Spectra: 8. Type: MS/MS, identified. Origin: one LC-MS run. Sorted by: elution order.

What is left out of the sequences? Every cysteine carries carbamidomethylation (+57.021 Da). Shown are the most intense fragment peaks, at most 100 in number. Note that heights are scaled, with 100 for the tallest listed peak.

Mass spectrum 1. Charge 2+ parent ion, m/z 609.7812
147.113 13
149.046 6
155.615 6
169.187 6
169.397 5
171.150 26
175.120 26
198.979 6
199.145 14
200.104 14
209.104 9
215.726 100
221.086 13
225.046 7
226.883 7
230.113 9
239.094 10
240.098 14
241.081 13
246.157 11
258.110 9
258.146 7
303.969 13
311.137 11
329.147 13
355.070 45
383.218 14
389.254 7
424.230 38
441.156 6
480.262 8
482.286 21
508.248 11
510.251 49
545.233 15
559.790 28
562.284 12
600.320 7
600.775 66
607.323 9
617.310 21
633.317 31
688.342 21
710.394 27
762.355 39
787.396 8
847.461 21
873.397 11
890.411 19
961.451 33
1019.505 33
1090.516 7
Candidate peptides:
  QEAQEACNLR, probability 99%
Chemical formula: C47H79N17O19S; Precursor error: +1.6 ppm; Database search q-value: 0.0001; Protein: C-type lectin domain family 14 member A (CLEC14A, Q148M5)
Peak identities: {"175.120": "y1", "230.113": "a2", "240.098": "b2-H2O", "241.081": "b2-NH3", "258.110": "b2", "311.137": "b3-H2O", "329.147": "b3", "562.284": "y4", "600.775": "prec-H2O 2+", "633.317": "y5", "762.355": "y6", "873.397": "y7-NH3", "890.411": "y7", "961.451": "y8", "1090.516": "y9"}

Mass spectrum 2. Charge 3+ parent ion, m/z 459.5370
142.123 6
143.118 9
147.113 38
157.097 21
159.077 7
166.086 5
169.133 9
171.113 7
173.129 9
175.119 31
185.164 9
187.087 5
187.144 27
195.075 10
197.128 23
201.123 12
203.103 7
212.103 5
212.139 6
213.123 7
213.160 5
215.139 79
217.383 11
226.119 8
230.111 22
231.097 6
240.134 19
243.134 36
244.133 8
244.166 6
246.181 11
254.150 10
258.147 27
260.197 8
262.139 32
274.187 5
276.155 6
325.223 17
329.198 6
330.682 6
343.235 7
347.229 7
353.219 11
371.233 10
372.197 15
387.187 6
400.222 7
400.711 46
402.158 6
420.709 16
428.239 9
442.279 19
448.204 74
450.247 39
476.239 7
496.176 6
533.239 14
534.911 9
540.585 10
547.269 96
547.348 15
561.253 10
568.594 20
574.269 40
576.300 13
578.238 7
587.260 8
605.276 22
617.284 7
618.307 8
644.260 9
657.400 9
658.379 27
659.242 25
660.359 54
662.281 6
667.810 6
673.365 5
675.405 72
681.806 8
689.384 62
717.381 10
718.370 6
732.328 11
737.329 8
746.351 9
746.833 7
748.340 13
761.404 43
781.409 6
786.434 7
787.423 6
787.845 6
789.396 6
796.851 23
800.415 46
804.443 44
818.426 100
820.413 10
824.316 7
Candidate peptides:
  GHGEDYIEAEEK, probability 90%
Chemical formula: C58H85N15O24; Precursor error: -0.0 ppm; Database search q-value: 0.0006
Peak identities: {"147.113": "y1", "203.103": "y3 2+", "230.111": "y4-NH3 2+", "258.147": "y2-H2O", "276.155": "y2", "387.187": "y3-H2O", "476.239": "y4", "496.176": "b5", "587.260": "y5-H2O", "605.276": "y5", "659.242": "b6", "718.370": "y6"}

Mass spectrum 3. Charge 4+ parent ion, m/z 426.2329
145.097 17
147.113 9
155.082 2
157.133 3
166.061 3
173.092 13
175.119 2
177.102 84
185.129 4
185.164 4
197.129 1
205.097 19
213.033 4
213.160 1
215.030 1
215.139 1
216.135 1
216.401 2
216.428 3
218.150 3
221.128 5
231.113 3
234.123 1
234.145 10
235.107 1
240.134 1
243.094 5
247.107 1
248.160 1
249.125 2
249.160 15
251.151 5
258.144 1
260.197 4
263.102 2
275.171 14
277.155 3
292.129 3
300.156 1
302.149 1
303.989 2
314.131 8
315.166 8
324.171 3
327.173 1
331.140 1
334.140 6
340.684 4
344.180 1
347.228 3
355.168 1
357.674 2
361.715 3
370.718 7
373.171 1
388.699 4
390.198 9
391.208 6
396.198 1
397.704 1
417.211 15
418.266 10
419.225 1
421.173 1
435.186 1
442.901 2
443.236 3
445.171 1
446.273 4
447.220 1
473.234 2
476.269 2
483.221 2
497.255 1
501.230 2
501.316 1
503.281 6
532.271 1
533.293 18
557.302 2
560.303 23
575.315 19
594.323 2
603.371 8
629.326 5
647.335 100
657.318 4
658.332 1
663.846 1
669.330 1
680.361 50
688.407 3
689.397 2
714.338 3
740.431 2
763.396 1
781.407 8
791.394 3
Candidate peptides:
  VIYPGHGPVIHNAEAK, probability 90%
Chemical formula: C78H120N22O21; Precursor error: +1.6 ppm; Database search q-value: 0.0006; Protein: Endoribonuclease LACTB2 (LACTB2, Q1LZ83)
Peak identities: {"147.113": "y1", "185.164": "a2", "213.160": "b2", "218.150": "y2", "442.901": "y13 3+", "443.236": "y13 3+ isotope", "497.255": "y14 3+", "532.271": "y5", "663.846": "y13 2+", "669.330": "y6"}
Probably co-isolated: GFSGLDGAK/2 at m/z 426.22, with b2 205.097, y3 275.171, b3 292.129, y4 390.198, y5 503.281, y6 560.303, y7 647.335

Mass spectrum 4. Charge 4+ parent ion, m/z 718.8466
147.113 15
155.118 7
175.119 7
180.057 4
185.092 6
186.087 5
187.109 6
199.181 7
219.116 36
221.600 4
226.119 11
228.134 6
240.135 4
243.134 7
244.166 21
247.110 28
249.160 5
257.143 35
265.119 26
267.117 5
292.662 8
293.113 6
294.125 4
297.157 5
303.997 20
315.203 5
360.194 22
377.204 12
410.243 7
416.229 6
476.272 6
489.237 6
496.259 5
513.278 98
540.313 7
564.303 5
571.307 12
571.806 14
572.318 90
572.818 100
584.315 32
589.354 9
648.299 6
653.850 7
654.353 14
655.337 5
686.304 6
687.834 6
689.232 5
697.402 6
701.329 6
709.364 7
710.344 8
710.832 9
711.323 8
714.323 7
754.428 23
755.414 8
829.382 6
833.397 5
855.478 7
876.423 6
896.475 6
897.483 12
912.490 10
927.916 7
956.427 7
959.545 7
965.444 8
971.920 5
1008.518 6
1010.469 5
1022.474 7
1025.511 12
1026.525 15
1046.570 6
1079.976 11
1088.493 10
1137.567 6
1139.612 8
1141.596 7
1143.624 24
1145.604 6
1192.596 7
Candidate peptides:
  M(+15.99)VLETFGGDGHARGDSVSQGTGLAPGSPR, probability 90%
Chemical formula: C119H190N38O43S; Precursor error: +0.1 ppm; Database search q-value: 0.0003; Protein: Fibrinogen alpha chain (FGA, P02672)
Peak identities: {"175.119": "y1", "219.116": "a2", "247.110": "b2", "257.143": "y5 2+", "292.662": "y6 2+", "360.194": "b3", "416.229": "y4", "489.237": "b4", "496.259": "y5-NH3", "513.278": "y5", "564.303": "y12 2+", "584.315": "y6", "697.402": "y7", "714.323": "b14-NH3 2+", "754.428": "y8", "833.397": "b8-H2O", "855.478": "y9", "912.490": "y10", "1079.976": "b22-NH3 2+", "1088.493": "b22 2+"}
Probably co-isolated: AGPALELQDGPAAPK/2 at m/z 717.88, with y1 147.113, b3 226.119, y2 244.166, b4 297.157, y3 315.203, b5 410.243, y6 540.313, y7 655.337

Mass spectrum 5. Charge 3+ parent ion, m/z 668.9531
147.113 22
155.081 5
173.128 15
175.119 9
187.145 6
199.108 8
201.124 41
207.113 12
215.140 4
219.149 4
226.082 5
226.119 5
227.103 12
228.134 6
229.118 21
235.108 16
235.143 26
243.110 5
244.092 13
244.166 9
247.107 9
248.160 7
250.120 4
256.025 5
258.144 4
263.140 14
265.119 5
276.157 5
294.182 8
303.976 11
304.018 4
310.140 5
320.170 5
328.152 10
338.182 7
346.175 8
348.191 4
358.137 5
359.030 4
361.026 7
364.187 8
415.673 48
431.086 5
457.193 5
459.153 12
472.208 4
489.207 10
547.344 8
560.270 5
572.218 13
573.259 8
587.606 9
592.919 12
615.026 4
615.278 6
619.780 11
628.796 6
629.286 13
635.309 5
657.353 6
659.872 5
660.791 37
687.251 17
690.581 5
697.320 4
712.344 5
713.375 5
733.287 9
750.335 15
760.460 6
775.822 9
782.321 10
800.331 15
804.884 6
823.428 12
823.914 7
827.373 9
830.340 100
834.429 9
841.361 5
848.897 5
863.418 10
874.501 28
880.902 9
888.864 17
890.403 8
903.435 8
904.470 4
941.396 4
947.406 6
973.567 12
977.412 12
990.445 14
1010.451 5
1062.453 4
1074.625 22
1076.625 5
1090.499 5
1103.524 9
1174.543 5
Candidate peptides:
  VEPETEDDLFPCTCHR, probability 99%
Chemical formula: C83H125N23O31S2; Precursor error: +1.1 ppm; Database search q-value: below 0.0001; Protein: Protein O-glucosyltransferase 2 (POGLUT2, A0AAA9SME9)
Peak identities: {"175.119": "y1", "201.124": "a2", "229.118": "b2", "310.140": "int. PET-H2O", "328.152": "int. PET", "415.673": "y6 2+", "457.193": "int. EPET", "472.208": "y3", "489.207": "y7 2+", "572.218": "int. PETED", "573.259": "y4", "592.919": "y14 3+", "687.251": "int. PETEDD", "733.287": "y5", "775.822": "y12 2+", "782.321": "b7-H2O", "800.331": "b7", "830.340": "y6", "888.864": "y14 2+", "977.412": "y7", "1090.499": "y8"}
Probably co-isolated: VYTVNNVSVITK/2 at m/z 668.88, with y1 147.113, y2 248.160, b2 263.140, b3 364.187, y5 547.344, y7 760.460, y8 874.501, y9 973.567

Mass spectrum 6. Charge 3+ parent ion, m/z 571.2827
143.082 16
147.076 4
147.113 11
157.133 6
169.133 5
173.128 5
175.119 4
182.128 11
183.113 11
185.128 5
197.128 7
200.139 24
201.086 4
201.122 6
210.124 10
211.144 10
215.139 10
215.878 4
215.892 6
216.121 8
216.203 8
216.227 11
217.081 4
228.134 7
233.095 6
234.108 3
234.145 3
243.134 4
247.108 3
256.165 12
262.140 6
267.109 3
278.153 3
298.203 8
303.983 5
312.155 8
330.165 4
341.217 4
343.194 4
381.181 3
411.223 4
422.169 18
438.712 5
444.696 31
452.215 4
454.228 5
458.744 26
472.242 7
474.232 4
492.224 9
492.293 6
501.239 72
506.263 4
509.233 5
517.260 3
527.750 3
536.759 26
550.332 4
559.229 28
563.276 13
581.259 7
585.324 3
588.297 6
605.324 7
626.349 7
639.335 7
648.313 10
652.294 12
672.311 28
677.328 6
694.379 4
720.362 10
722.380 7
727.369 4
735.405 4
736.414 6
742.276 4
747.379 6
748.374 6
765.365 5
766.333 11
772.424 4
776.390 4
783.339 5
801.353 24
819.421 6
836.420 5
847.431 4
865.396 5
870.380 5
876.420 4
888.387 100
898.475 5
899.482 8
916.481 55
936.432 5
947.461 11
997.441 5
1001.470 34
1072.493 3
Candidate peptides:
  EHPAVNVEALAEASM(+15.99)K, probability 90%
Chemical formula: C72H118N20O26S; Precursor error: +0.9 ppm; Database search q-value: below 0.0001
Peak identities: {"147.113": "y1", "267.109": "b2", "381.181": "y3", "438.712": "b8 2+", "452.215": "y4", "474.232": "b9 2+", "517.260": "y5-CH4SO", "581.259": "y5", "588.297": "y6-CH4SO", "648.313": "b6", "652.294": "y6", "747.379": "b7", "772.424": "y8-CH4SO", "836.420": "y8", "876.420": "b8", "947.461": "b9"}

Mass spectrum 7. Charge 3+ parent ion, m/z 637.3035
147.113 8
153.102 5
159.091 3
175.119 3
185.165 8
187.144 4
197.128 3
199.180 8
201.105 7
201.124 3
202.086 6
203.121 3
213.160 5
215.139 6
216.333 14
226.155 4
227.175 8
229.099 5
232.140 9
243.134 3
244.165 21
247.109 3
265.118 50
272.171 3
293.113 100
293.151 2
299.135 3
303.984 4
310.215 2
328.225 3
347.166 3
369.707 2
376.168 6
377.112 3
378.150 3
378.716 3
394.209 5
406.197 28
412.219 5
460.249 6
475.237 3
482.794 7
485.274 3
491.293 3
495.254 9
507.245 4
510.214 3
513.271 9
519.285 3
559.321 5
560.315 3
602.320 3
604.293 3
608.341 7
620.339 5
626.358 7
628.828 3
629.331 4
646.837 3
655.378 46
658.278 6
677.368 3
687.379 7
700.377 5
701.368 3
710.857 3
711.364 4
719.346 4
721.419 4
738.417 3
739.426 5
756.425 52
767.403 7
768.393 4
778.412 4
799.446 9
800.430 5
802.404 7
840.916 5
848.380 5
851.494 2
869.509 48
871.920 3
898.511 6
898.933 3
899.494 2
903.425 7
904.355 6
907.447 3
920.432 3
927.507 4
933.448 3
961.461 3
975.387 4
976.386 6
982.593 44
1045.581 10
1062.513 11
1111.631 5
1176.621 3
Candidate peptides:
  NDM(+15.99)LERVEETTMQGLK, probability 90%
Chemical formula: C77H132N22O30S2; Precursor error: -1.8 ppm; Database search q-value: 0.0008; Protein: Very long-chain specific acyl-CoA dehydrogenase, mitochondrial (ACADVL, P48818)
Peak identities: {"147.113": "y1", "377.112": "b3", "677.368": "y6", "710.857": "y12 2+", "711.364": "y12 2+ isotope", "767.403": "y13 2+", "778.412": "y7", "840.916": "y14 2+", "907.447": "y8"}
Probably co-isolated: RDAEDAMDAMDGAVLDGR/3 at m/z 636.61, with y1 175.119, y2 232.140, y3 347.166, y4 460.249, y5 559.321, b6 658.278, y7 687.379, y8 802.404, y9 933.448, b9 975.387

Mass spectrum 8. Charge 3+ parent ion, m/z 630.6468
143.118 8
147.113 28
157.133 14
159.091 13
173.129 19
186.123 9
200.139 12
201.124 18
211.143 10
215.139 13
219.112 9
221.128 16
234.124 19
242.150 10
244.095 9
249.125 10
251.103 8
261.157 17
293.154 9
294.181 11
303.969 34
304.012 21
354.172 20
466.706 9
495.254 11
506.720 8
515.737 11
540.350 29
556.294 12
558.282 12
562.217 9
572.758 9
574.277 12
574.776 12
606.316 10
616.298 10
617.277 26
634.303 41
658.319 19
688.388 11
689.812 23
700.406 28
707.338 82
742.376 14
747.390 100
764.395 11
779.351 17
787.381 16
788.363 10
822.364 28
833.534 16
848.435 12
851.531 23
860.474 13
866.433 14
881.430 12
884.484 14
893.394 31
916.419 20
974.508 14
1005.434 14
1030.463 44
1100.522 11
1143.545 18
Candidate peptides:
  AGMERELENIIQETEK, probability 90%
Chemical formula: C78H132N22O30S; Precursor error: -0.8 ppm; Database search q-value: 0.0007; Protein: Protein OS-9 (OS9, Q3MHX6)
Peak identities: {"147.113": "y1", "515.737": "b9 2+", "616.298": "y5-H2O", "617.277": "y5-NH3", "634.303": "y5", "747.390": "y6", "787.381": "b7", "860.474": "y7", "881.430": "y14 2+", "916.419": "b8", "974.508": "y8", "1030.463": "b9", "1143.545": "b10"}
Probably co-isolated: KQGLLPLTFADPADYNK/3 at m/z 631.00, with y2 261.157, b5 540.350, y6 707.338, y7 822.364, b8 851.531, y8 893.394

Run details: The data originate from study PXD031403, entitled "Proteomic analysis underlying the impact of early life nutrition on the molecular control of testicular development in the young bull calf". Sample species: Bos taurus. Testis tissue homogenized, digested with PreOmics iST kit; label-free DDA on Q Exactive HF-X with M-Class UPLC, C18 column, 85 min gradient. Conditions of this sample: material: testes parenchyma. Digestion of the proteins employed trypsin. Fragmentation was done with HCD.